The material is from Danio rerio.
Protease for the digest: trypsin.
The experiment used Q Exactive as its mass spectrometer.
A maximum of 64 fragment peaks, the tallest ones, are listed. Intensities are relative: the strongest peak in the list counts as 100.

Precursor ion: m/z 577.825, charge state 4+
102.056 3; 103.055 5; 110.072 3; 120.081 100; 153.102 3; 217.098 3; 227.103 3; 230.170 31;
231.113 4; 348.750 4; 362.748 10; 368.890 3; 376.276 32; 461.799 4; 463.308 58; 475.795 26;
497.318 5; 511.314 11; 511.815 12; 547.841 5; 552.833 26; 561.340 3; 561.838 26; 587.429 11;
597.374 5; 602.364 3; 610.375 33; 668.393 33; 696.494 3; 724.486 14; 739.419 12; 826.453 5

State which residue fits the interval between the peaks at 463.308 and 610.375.
The gap is 147.067, which matches phenylalanine (F), residue mass 147.068.

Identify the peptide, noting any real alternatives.
[+229.1629]-K[+229.1629]HPEATVNFSEFSK[+229.1629]
Certainty: firm

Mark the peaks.
- 120.081: Imm-F
- 463.308: y(2)
- 610.375: y(3)
- 668.393: b(8) 2+
- 376.276: y(1)
- 230.170: whole tag
- 552.833: b(6)-H2O 2+
- 475.795: b(4) 2+
- 561.838: b(6) 2+
- 724.486: b(2)
- 739.419: y(4)
- 511.815: b(5) 2+ isotope
- 511.314: b(5) 2+
- 587.429: b(1)
- 362.748: b(2) 2+
- 826.453: y(5)
- 696.494: a(2)
- 602.364: b(7)-H2O 2+
- 110.072: Imm-H
- 227.103: PE internal
- 102.056: Imm-E